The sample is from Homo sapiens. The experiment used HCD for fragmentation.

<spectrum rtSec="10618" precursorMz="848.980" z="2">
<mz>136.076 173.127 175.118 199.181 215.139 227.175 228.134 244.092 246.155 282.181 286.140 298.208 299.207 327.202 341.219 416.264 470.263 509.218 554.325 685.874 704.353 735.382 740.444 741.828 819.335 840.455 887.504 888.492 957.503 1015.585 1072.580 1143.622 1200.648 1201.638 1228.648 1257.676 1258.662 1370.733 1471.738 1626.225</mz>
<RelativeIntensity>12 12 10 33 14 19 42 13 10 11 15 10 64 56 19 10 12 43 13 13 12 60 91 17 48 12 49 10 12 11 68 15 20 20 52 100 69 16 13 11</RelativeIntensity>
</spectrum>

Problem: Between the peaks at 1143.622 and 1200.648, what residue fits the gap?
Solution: Gap of 57.026 observed, consistent with residue mass 57.021 for glycine (G).

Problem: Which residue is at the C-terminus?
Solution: R, that is, arginine.

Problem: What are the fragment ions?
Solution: 175.118 [y(1) +R] | 246.155 [y(2) +A] | 416.264 [y(4) +VA] | 740.444 [y(8)] | 887.504 [y(9) +F] | 1015.585 [y(10) +Q] | 1072.580 [y(11) +G] | 1143.622 [y(12) +A] | 1200.648 [y(13) +G] | 1257.676 [y(14) +G] | 1370.733 [y(15) +L] | 685.874 [y(15)++] | 228.134 [b(3) +LGG] | 327.202 [b(4) +V] | 554.325 [b(7) +LGG] | 957.503 [b(11)] | 299.207 [a(4)] | 840.455 [precursor-NH3++]

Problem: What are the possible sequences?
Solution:
  LGGVLGGAGQFPLGGVAAR (99%)

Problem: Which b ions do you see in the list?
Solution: b3, b4, b7 and b11.

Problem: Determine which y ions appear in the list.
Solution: y1, y2, y4, y8, y9, y10, y11, y12, y13, y14 and y15.

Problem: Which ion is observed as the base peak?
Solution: The signal at m/z 1257.676 corresponds to y(14), namely the last 14 residues (GGAGQFPLGGVAAR), charge 1+.

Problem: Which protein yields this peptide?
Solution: Elastin (ELN, P15502), residues 744 to 762.